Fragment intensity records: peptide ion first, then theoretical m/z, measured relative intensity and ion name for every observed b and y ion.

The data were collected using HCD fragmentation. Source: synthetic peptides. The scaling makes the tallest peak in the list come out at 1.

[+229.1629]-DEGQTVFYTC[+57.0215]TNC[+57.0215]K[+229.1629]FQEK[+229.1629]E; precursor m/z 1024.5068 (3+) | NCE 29
345.197,1.000 [b1]
474.240,0.720 [b2]
505.318,0.850 [y2]
531.261,0.240 [b3]
633.877,0.190 [y6++]
634.361,0.500 [y3]
659.320,0.540 [b4]
713.892,0.290 [y7++]
760.367,0.630 [b5]
762.419,0.430 [y4]
770.913,0.240 [y8++]
821.437,0.280 [y9++]
859.436,0.930 [b6]
901.453,0.250 [y10++]
909.488,0.380 [y5]
951.976,0.410 [y11++]
1006.504,0.790 [b7]
1033.508,0.380 [y12++]
1082.016,0.210 [b14++]
1107.042,0.460 [y13++]
1155.550,0.150 [b15++]
1156.576,0.270 [y14++]
1169.568,0.270 [b8]
1207.100,0.190 [y15++]
1219.580,0.120 [b16++]
1266.746,0.050 [y6]
1270.615,0.210 [b9]
1271.130,0.060 [y16++]
1284.101,0.190 [b17++]
1299.640,0.130 [y17++]
1364.162,0.090 [y18++]
1426.776,0.090 [y7]
1540.819,0.070 [y8]
1645.737,0.060 [b12]
1801.898,0.050 [y10]
1902.945,0.060 [y11]

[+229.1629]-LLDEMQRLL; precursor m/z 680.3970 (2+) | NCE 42
132.102,0.040 [y1]
245.186,0.090 [y2]
343.254,0.640 [b1]
401.287,0.120 [y3]
456.338,0.240 [b2]
529.346,0.080 [y4]
558.308,0.240 [b7++]
571.365,0.940 [b3]
614.850,0.040 [b8++]
660.386,0.300 [y5]
700.408,1.000 [b4]
789.429,0.720 [y6]
831.448,0.380 [b5]
904.456,0.220 [y7]
959.507,0.150 [b6]
1017.540,0.230 [y8]

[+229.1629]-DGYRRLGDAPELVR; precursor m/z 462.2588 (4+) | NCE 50
175.119,1.000 [y1]
274.187,0.180 [y2]
293.166,0.070 [b5+++]
307.187,0.050 [y5++]
345.197,0.470 [b1]
361.195,0.100 [b4++]
387.271,0.390 [y3]
388.210,0.460 [b8+++]
400.219,0.030 [y7++]
402.219,0.320 [b2]
411.889,0.030 [b9+++]
439.246,0.060 [b5++]
444.240,0.040 [b10+++]
516.314,0.310 [y4]
524.298,0.120 [b7++]
565.282,0.160 [b3]
581.812,0.070 [b8++]
613.367,0.210 [y5]
684.404,0.090 [y6]
721.383,0.060 [b4]

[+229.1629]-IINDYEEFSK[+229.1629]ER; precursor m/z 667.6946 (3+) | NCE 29
175.119,0.160 [y1]
343.254,0.120 [b1]
374.729,0.020 [y4++]
448.264,0.290 [y5++]
456.338,0.020 [b2]
512.785,0.240 [y6++]
658.838,1.000 [y8++]
685.408,0.470 [b4]
773.373,0.080 [y10++]
829.915,0.300 [y11++]
848.472,0.050 [b5]
849.461,0.060 [b10++]
895.520,0.020 [y5]
913.982,0.350 [b11++]
977.514,0.120 [b6]
1106.557,0.110 [b7]

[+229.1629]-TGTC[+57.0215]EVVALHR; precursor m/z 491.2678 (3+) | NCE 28
156.593,0.010 [y2++]
175.119,0.160 [y1]
213.135,0.030 [y3++]
248.653,0.100 [y4++]
298.187,0.200 [y5++]
312.178,0.180 [y2]
331.218,0.010 [b1]
347.722,0.060 [y6++]
388.239,0.050 [b2]
412.243,0.010 [y7++]
425.262,0.320 [y3]
489.287,0.350 [b3]
496.299,1.000 [y4]
595.367,0.960 [y5]
649.318,0.240 [b4]
694.436,0.200 [y6]
778.360,0.660 [b5]
823.478,0.060 [y7]
877.429,0.220 [b6]
976.497,0.020 [b7]
1047.534,0.010 [b8]

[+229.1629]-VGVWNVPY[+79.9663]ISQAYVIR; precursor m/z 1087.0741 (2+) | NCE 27
175.119,0.320 [y1]
288.203,0.120 [y2]
329.239,0.350 [b1]
386.260,0.140 [b2]
387.271,0.120 [y3]
485.328,0.520 [b3]
550.335,0.090 [y4]
621.372,0.080 [y5]
645.318,0.030 [y10++]
671.408,0.260 [b4]
749.430,0.050 [y6]
785.451,0.460 [b5]
836.462,0.110 [y7]
884.519,1.000 [b6]
949.547,0.040 [y8]
1289.629,0.820 [y10]
1337.686,0.060 [b9]
1388.697,0.180 [y11]
1502.740,0.150 [y12]
1552.776,0.030 [b11]
1623.813,0.040 [b12]
1688.820,0.140 [y13]
1844.910,0.110 [y15]
1999.029,0.040 [b15]

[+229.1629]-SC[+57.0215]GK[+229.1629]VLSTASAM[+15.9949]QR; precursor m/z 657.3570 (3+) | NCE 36
175.119,0.976 [y1]
303.178,0.190 [y2]
317.202,0.214 [b1]
446.260,0.476 [b4++]
477.233,0.119 [b2]
495.794,1.000 [b5++]
534.254,0.048 [b3]
552.336,0.905 [b6++]
595.852,0.405 [b7++]
646.376,0.500 [b8++]
679.319,0.071 [y6]
681.894,0.738 [b9++]
725.410,0.952 [b10++]
760.929,0.810 [b11++]
780.367,0.048 [y7]
827.434,0.190 [y13++]
834.447,0.286 [b12++]
898.476,0.238 [b13++]
980.483,0.143 [y9]
1291.744,0.071 [b8]

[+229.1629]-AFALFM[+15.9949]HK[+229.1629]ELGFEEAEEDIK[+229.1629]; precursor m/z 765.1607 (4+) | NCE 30
245.184,0.030 [y2++]
301.207,0.020 [b1]
367.218,0.020 [y4++]
376.276,1.000 [y1]
431.740,0.020 [y5++]
448.276,0.020 [b2]
474.277,0.090 [b8+++]
489.360,0.600 [y2]
517.292,0.180 [b9+++]
519.313,0.060 [b3]
531.779,0.010 [y7++]
532.283,0.040 [b7++]
554.986,0.240 [b10+++]
573.993,0.180 [b11+++]
604.387,0.760 [y3]
623.016,0.180 [b12+++]
632.397,0.120 [b4]
665.694,0.020 [y13+++]
666.030,0.390 [b13+++]
709.045,0.740 [b14+++]
710.912,0.090 [b8++]
732.724,0.570 [b15+++]
733.429,0.930 [y4]
775.434,0.150 [b9++]
775.738,0.510 [b16+++]
779.465,0.110 [b5]
809.415,0.040 [y16+++]
818.752,0.270 [b17+++]
819.409,0.170 [y12++]
831.976,0.110 [b10++]
857.094,0.390 [b18+++]
860.486,0.090 [b11++]
862.472,0.480 [y5]
894.789,0.030 [b19+++]
926.501,0.060 [b6]
933.509,0.300 [y6]
934.021,0.090 [b12++]
998.038,0.070 [y13++]
998.542,0.180 [b13++]
1062.552,0.160 [y7]
1063.063,0.180 [b14++]
1063.560,0.250 [b7]
1066.567,0.120 [y14++]
1098.582,0.130 [b15++]
1163.103,0.090 [b16++]
1191.594,0.060 [y8]
1285.138,0.040 [b18++]
1338.663,0.020 [y9]
1395.684,0.070 [y10]